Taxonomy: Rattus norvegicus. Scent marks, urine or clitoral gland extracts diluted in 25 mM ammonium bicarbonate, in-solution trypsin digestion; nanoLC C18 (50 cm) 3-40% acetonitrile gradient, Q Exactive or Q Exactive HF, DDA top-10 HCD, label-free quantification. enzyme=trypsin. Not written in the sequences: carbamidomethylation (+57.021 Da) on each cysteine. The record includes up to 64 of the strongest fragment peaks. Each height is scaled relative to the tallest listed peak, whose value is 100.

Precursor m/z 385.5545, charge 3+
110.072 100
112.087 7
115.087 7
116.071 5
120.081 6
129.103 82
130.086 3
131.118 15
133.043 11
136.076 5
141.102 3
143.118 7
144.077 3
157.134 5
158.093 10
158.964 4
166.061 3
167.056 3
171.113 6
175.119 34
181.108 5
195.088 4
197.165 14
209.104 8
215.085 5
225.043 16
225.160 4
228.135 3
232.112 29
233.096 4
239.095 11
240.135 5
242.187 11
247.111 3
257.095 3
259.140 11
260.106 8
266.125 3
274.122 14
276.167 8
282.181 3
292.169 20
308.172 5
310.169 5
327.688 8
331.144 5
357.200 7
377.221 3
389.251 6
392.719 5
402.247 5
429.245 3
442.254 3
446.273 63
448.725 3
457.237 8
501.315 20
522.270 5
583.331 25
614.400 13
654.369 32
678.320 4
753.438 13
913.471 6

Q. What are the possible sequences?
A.
1. KLCVAHGITR	99%

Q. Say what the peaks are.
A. [(110.07, "immonium H"), (446.27, "y4"), (175.12, "y1"), (654.37, "y6"), (232.11, "CV-28 internal"), (583.33, "y5"), (292.17, "y5(2+)"), (274.12, "LC internal"), (753.44, "y7"), (259.14, "y2-17"), (242.19, "b2"), (133.04, "immonium C(cam)"), (158.09, "y1-17"), (457.24, "y8(2+)"), (209.10, "AH internal"), (327.69, "y6(2+)"), (260.11, "CV internal"), (276.17, "y2"), (143.12, "VA-28 internal"), (112.09, "immonium R-17"), (389.25, "y3"), (913.47, "y8"), (171.11, "VA internal"), (331.14, "CVA internal"), (181.11, "AH-28 internal"), (308.17, "VAH internal"), (195.09, "HG internal"), (225.16, "b2-17"), (429.25, "y4-17"), (448.73, "y8-17(2+)"), (377.22, "y7(2+)"), (266.13, "AHG internal")]

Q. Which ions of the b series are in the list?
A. b2.

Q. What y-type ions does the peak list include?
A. y1, y2, y3, y4, y5, y6, y7 and y8.